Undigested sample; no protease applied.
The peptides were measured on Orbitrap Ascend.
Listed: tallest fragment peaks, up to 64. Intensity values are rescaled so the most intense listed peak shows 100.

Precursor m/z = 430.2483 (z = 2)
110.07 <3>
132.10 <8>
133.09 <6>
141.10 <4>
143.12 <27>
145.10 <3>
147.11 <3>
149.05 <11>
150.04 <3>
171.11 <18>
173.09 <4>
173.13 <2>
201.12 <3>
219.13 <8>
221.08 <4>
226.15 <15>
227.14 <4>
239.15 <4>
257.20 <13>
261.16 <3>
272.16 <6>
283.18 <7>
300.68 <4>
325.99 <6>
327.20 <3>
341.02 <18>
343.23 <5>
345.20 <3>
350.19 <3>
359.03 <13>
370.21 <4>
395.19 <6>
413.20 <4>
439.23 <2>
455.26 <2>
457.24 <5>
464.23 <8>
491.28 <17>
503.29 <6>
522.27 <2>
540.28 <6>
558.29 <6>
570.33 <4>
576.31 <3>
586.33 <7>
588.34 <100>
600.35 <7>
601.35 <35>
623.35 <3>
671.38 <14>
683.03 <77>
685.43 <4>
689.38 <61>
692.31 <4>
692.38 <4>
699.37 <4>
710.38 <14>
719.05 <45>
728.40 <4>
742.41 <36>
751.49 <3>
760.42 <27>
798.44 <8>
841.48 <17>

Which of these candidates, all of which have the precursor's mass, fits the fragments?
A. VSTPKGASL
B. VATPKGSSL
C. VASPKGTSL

It's B: VATPKGSSL. Compare the matched b and y ions: 5 for A, 10 for B and 7 for C.

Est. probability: 99%
Peak annotations: [(132.10, "y1"), (143.12, "a2"), (145.10, "int. AT-CO"), (171.11, "b2"), (173.09, "int. AT"), (201.12, "y2-H2O"), (219.13, "y2"), (226.15, "int. PK"), (272.16, "b3"), (283.18, "int. PKG"), (327.20, "int. TPK"), (345.20, "y7 2+"), (370.21, "int. PKGS"), (457.24, "int. PKGSS"), (491.28, "y5"), (570.33, "y6-H2O"), (588.34, "y6"), (623.35, "b7-H2O"), (671.38, "y7-H2O"), (689.38, "y7"), (710.38, "b8-H2O"), (728.40, "b8"), (742.41, "y8-H2O"), (760.42, "y8")]